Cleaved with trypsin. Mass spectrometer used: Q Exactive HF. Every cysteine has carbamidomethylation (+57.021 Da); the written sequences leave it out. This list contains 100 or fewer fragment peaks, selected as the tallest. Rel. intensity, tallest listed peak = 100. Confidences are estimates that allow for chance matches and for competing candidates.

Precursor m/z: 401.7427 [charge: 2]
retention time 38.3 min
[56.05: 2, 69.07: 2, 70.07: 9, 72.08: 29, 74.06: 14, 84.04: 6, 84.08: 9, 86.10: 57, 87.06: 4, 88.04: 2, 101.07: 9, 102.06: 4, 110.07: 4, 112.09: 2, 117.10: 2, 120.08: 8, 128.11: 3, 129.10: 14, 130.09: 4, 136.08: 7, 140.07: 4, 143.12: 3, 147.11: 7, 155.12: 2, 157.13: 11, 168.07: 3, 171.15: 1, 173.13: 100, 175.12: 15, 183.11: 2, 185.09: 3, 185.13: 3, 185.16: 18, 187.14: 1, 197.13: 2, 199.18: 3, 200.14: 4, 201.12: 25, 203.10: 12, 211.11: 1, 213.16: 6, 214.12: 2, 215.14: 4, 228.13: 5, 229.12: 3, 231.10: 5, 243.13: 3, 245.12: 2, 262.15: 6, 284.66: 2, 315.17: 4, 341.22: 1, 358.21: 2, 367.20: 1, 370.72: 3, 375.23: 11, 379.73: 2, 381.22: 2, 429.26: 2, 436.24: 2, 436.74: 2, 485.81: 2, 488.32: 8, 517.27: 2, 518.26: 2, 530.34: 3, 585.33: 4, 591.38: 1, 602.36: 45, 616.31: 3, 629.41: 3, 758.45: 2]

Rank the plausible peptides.
TVNLLSR [99%]

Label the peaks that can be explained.
72.08	V immonium
74.06	a(1)
86.10	L/I immonium
87.06	N immonium
112.09	R-NH3 immonium
173.13	a(2)
175.12	y(1)
183.11	b(2)-H2O
200.14	internal-NL-CO
201.12	b(2)
214.12	internal-VN
228.13	internal-NL
245.12	y(2)-NH3
262.15	y(2)
315.17	b(3)
341.22	internal-NLL
358.21	y(3)-NH3
375.23	y(3)
488.32	y(4)
585.33	y(5)-NH3
602.36	y(5)

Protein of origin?
Farnesoic acid O-methyl transferase domain-containing protein (100123099, A0A7M7G815), residues 107 to 113.

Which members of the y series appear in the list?
y1, y2, y3, y4 and y5.